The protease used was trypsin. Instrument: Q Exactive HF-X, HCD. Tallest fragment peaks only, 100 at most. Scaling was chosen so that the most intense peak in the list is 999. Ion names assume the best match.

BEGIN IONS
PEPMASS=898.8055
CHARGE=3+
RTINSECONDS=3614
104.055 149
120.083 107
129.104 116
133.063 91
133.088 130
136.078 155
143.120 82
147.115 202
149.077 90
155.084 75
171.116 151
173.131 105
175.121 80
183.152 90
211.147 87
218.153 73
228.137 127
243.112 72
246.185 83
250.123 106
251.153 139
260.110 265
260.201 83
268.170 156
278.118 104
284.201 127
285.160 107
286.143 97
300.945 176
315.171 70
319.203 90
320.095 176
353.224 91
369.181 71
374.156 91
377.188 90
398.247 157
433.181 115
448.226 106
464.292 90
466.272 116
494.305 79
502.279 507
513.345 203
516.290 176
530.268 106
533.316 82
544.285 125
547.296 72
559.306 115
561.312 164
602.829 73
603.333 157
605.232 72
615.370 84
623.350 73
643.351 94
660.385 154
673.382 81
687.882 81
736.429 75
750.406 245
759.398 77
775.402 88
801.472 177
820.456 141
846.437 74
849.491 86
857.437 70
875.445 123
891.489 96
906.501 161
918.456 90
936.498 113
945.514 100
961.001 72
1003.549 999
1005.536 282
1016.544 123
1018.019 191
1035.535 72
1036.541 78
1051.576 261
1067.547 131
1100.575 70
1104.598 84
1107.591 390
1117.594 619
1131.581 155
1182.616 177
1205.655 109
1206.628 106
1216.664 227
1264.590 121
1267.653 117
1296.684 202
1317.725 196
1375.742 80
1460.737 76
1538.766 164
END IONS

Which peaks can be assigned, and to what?
147.115: y1; 218.153: y2; 319.203: y3; 466.272: y4; 603.333: y5; 750.406: y6; 906.501: y8; 1003.549: y9; 502.279: y9^2; 1117.594: y10; 559.306: y10^2; 1216.664: y11; 1317.725: y12; 875.445: y16^2; 1018.019: y19^2; 1067.547: y20^2; 171.116: b2; 284.201: b3; 398.247: b4; 561.312: b5; 660.385: b6; 775.402: b7; 846.437: b8; 945.514: b9; 1264.590: b12; 129.104: y1-H2O; 1100.575: y10-NH3; 544.285: b5-NH3; 643.351: b6-NH3; 1131.581: b11-H2O; 1460.737: b14-H2O; 143.120: a2; 533.316: a5; 155.084: internal-PG; 228.137: internal-LN; 250.123: internal-NY-CO; 278.118: internal-NY; 285.160: internal-GLN; 286.143: internal-VDA; 315.171: internal-TVN; 320.095: internal-M[Oxidation]GD; 377.188: internal-NYV; 433.181: internal-DAVM[Oxidation]; 448.226: internal-GLNY; 104.055: imm(M); 120.083: imm(F); 136.078: imm(Y)

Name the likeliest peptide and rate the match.
LGLNYVDAVM[Oxidation]GDLTVNPGVFHFTAK
Conf.: almost certain